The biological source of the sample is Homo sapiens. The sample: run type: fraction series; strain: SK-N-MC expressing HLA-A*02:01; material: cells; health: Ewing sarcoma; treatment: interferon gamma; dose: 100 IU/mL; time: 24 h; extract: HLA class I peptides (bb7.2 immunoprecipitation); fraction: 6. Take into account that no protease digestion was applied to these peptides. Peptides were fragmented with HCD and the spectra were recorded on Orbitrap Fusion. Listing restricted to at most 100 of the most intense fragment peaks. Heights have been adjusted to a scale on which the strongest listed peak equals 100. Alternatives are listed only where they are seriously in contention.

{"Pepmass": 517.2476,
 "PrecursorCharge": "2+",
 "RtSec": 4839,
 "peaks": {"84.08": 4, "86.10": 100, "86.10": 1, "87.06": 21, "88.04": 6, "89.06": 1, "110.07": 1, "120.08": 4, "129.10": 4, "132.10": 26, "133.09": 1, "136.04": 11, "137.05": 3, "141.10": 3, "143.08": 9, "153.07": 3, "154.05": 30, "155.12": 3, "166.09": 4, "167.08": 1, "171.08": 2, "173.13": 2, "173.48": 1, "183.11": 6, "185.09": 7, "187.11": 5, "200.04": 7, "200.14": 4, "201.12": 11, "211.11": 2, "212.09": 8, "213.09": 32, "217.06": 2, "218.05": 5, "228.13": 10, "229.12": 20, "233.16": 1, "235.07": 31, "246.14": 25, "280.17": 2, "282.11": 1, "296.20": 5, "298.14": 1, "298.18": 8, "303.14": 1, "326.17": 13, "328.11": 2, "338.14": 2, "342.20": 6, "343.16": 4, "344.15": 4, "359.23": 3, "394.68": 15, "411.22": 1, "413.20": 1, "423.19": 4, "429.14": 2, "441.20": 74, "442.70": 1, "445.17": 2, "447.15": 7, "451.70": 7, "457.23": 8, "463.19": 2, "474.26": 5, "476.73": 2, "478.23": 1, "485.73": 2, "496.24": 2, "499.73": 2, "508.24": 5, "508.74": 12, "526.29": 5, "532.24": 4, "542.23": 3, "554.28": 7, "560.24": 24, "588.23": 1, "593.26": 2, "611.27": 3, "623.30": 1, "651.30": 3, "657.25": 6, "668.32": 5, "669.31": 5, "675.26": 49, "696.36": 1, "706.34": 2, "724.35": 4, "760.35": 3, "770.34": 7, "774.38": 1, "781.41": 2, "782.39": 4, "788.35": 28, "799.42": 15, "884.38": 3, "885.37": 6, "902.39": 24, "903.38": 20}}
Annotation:
132.10 → y1 +L
246.14 → y2 +N
359.23 → y3 +L
474.26 → y4 +D
799.42 → y7 +PDI
235.07 → b2 +SM(+15.99)
447.15 → b4 +PD
560.24 → b5 +I
675.26 → b6 +D
788.35 → b7 +L
902.39 → b8 +N
228.13 → y2-H2O
229.12 → y2-NH3
342.20 → y3-NH3
457.23 → y4-NH3
781.41 → y7-H2O
782.39 → y7-NH3
171.08 → b2-CH4SO
217.06 → b2-H2O
429.14 → b4-H2O
496.24 → b5-CH4SO
542.23 → b5-H2O
611.27 → b6-CH4SO
657.25 → b6-H2O
724.35 → b7-CH4SO
770.34 → b7-H2O
884.38 → b8-H2O
885.37 → b8-NH3
532.24 → a5
760.35 → a7
508.24 → precursor-H2O^2
508.74 → precursor-NH3^2
185.09 → int PD-CO
213.09 → int PD
326.17 → int PDI
343.16 → int DLN
344.15 → int DID
441.20 → int PDID
554.28 → int PDIDL
668.32 → int PDIDLN
86.10 → L/I immonium
87.06 → N immonium
88.04 → D immonium
Peptide: SM(+15.99)PDIDLNL
Confidence: 0.50
Close rivals: SM(+15.99)PDLDLNL (confidence 0.50)
These differ only by I and L, which have the same mass.